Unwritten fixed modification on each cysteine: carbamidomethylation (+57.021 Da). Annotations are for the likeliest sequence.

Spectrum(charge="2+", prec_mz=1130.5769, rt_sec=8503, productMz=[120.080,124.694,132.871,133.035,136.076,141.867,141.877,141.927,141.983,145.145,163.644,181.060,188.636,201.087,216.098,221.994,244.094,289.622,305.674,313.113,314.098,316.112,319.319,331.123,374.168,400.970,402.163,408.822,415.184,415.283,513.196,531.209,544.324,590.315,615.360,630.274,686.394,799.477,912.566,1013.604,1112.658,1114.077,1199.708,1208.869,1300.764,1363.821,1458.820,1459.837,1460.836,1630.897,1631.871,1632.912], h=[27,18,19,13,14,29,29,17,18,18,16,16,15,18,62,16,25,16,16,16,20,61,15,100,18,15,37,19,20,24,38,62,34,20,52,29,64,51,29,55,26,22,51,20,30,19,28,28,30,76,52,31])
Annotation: imm(F) = 120.080, internal-AE = 201.087, b2 = 216.098, internal-QD = 244.094, b3-H2O = 313.113, b3-NH3 = 314.098, internal-DAE = 316.112, b3 = 331.123, a4 = 374.168, b4 = 402.163, internal-DAEV = 415.184, y3 = 415.283, b5-H2O = 513.196, b5 = 531.209, y4 = 544.324, y5 = 615.360, b6 = 630.274, y6 = 686.394, y7 = 799.477, y8 = 912.566, y9 = 1013.604, y11 = 1199.708, y12 = 1300.764, y14 = 1458.820, y16 = 1630.897
Top hit: SQDAEVGDGTTSVTLLAAEFLK[+8.0142] (0.99)
Mods: a heavy SILAC label on K22
Elemental formula: C91[13C]6H158N22[15N]2O37
Error: +1.4 ppm
Bonds covered: 15 of 21
Taxon: Homo sapiens
Stretches of unproven order: S1-Q2, G7-D8, G9-T10, S12-V13, F20-K22

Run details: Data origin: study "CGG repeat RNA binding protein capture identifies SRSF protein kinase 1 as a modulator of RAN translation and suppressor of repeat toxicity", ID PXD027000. The sample derives from Homo sapiens. Recorded for this sample: strain: HEK293T; material: cells; extract: FLAG pull-down of PP7-tagged RNA. Cleaved with trypsin. Instrument used: Orbitrap Fusion. Fragmentation used: HCD.